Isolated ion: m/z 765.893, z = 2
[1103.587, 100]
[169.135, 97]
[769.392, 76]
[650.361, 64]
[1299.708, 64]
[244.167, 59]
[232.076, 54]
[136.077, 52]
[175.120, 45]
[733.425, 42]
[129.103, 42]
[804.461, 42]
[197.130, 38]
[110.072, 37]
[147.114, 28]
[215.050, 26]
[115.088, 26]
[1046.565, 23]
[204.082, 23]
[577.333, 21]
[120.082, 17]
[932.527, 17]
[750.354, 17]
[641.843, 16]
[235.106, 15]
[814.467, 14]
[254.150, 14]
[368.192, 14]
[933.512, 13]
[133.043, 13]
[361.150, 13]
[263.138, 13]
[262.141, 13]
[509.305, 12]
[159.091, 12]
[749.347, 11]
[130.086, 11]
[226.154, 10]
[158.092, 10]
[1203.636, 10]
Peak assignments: 175.120 -> y1 +R, 577.333 -> y5, 733.425 -> y7 +GV, 804.461 -> y8 +A, 932.527 -> y9 +Q, 1046.565 -> y10 +N, 1103.587 -> y11 +G, 1299.708 -> y13 +PV, 650.361 -> y13^2, 232.076 -> b2 +AC(+57.02), 158.092 -> y1-NH3, 641.843 -> y13-NH3^2, 204.082 -> a2, 169.135 -> PV-CO internal, 197.130 -> PV internal, 254.150 -> PVG internal, 368.192 -> PVGN internal, 133.043 -> immonium C(cam)
Best match: AC(+57.02)PVGNQAGVTTSLR - almost certain, 99%
PTMs: carbamidomethylation on C2
Elemental formula: C62H107N21O22S
Cleavages seen: 8 of 14
Precursor neutral mass: 1529.771 Da
Order not fixed by the main ion series: A1-C2, P3-V4, G9-V10, T11-L14

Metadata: The biological material was derived from Candida albicans. Sample details: material: isolated mitochondria; extract: FASP trypsin digest. Digest: trypsin. Spectra were acquired by HCD fragmentation; the instrument was LTQ Orbitrap Elite.